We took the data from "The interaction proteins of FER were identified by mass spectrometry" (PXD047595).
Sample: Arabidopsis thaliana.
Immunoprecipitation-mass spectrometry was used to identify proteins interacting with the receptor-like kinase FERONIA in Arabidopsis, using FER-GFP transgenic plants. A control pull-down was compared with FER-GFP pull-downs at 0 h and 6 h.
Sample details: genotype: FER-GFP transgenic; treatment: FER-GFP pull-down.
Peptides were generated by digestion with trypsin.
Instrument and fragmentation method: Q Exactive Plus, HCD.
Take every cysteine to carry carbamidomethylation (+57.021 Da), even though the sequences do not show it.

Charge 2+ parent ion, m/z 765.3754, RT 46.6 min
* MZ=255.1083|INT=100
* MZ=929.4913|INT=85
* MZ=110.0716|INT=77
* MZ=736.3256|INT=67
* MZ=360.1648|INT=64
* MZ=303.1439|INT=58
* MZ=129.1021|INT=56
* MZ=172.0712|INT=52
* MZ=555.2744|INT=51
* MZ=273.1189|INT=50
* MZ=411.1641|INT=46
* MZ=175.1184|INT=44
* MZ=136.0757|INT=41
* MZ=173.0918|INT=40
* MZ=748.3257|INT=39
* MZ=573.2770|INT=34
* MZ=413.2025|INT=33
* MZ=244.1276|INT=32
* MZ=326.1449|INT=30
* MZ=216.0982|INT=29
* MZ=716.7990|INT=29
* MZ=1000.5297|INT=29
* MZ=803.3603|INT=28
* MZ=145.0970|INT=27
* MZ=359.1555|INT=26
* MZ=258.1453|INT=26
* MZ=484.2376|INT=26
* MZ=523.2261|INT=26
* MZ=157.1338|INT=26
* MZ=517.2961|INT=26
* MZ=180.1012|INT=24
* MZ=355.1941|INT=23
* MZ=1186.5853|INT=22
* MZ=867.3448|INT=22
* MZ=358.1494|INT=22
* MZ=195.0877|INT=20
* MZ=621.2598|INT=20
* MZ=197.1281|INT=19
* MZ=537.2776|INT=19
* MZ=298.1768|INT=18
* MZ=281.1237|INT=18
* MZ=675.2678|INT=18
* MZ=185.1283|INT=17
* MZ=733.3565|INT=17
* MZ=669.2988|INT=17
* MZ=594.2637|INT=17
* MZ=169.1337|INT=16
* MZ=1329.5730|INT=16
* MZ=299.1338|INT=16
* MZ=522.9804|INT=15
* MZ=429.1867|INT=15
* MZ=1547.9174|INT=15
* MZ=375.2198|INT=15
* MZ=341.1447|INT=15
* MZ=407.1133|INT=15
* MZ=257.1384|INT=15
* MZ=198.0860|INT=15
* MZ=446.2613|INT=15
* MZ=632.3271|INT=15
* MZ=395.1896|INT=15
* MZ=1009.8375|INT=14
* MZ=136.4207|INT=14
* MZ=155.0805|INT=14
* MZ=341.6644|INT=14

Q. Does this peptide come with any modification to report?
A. None to report.

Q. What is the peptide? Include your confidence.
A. GNTAADAPVTDAAVEK
ID confidence: confident, 99%

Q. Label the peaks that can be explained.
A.
255.1083 b3-H2O
929.4913 y9
129.1021 y1-H2O
172.0712 b2
555.2744 int. PVTDAA
273.1189 b3
413.2025 int. PVTD
244.1276 int. TAA
326.1449 b4-H2O
1000.5297 y10
359.1555 int. TAAD
258.1453 y2-H2O
484.2376 int. PVTDA
517.2961 y5
1186.5853 y12
298.1768 int. PVT
375.2198 y3
446.2613 y4
632.3271 y6

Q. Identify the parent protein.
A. Histone H1.1 (At1g06760, P26568), residues 14 to 29 (other genes whose proteins hold it: 2).